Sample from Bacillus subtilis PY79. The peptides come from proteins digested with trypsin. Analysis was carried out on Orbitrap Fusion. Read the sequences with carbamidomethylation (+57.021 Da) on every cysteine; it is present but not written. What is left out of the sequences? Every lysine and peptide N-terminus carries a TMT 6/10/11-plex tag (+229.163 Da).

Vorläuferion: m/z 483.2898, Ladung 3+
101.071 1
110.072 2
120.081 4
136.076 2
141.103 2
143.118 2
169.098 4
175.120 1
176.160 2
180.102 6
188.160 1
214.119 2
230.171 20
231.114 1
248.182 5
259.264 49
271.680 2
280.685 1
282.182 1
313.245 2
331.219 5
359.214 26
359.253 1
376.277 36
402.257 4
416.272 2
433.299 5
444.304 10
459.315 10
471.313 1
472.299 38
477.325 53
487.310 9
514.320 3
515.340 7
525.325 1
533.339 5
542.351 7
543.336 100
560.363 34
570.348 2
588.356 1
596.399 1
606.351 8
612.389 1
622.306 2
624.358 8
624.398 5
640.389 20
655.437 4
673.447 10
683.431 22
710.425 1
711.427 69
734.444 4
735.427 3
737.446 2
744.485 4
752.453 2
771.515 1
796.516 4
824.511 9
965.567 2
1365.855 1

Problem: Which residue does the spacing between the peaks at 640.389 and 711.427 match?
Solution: The difference is 71.038, which corresponds to alanine (A), residue mass 71.037.

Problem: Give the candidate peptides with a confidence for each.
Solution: EIAPALM(ox)TK (confidence 0.99)

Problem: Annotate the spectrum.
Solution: 141.103 int AP-CO, 169.098 int AP, 230.171 tag ion, 282.182 int IAP, 331.219 a1, 359.214 b1, 359.253 y1-NH3, 376.277 y1, 444.304 a2, 459.315 y2-H2O, 472.299 b2, 477.325 y2, 515.340 a3, 525.325 b3-H2O, 543.336 b3, 560.363 y3-CH4SO, 606.351 y3-H2O, 624.358 y3, 640.389 b4, 673.447 y4-CH4SO, 683.431 a5, 711.427 b5, 737.446 y4, 744.485 y5-CH4SO, 796.516 a6, 824.511 b6

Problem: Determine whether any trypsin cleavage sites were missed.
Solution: No.

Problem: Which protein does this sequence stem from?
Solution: Large ribosomal subunit protein uL5 (rplE, P12877), residues 11 to 19.

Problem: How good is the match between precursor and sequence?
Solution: By calculation the m/z is 483.2913, which means an error of -3.2 ppm.

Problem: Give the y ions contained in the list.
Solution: y1, y2, y3 and y4.